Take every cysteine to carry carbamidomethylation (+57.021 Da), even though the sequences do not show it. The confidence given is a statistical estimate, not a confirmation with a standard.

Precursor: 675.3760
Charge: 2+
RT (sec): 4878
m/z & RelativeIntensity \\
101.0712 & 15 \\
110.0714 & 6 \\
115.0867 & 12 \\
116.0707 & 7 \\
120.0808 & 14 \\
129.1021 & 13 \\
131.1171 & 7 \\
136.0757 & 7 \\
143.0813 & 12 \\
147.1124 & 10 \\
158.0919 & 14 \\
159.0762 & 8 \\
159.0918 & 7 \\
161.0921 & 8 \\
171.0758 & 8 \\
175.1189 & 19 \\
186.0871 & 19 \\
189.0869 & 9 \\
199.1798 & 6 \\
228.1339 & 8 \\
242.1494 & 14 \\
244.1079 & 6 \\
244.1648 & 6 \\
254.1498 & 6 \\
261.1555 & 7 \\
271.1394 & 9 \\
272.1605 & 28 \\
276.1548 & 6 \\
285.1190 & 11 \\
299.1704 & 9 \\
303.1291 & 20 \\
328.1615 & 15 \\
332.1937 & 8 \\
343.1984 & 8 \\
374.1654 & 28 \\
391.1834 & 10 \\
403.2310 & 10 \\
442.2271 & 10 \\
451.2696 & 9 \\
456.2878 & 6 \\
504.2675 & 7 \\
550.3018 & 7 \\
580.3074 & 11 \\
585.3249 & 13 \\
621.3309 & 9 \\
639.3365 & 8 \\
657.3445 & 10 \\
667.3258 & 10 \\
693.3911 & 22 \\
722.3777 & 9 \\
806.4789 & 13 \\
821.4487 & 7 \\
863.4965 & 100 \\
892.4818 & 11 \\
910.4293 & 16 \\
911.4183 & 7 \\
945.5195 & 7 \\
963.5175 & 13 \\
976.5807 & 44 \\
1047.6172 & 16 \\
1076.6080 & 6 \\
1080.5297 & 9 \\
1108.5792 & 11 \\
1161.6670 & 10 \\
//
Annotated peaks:
- 175.1189: y1
- 451.2696: y3
- 580.3074: y4
- 693.3911: y5
- 806.4789: y6
- 863.4965: y7
- 976.5807: y8
- 1047.6172: y9
- 1161.6670: y10
- 189.0869: b2
- 303.1291: b3
- 374.1654: b4
- 158.0919: y1-17
- 171.0758: b2-18
- 285.1190: b3-18
- 639.3365: b7-18
- 161.0921: a2
- 186.0871: int(NA)
- 242.1494: int(ALG)
- 299.1704: int(NAL)
- 136.0757: immonium Y
Ranked matches: {"STNALGLLELYR": "confident"}
Precursor mass error: +1.8 ppm
Share of listed intensity explained: 49%
Order taken from the database: S1-T2, L10-Y11

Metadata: Organism of origin: Homo sapiens. The sample: material: liver tissue; method: LC-MS/MS, Q Exactive HF. The fragmentation method was HCD.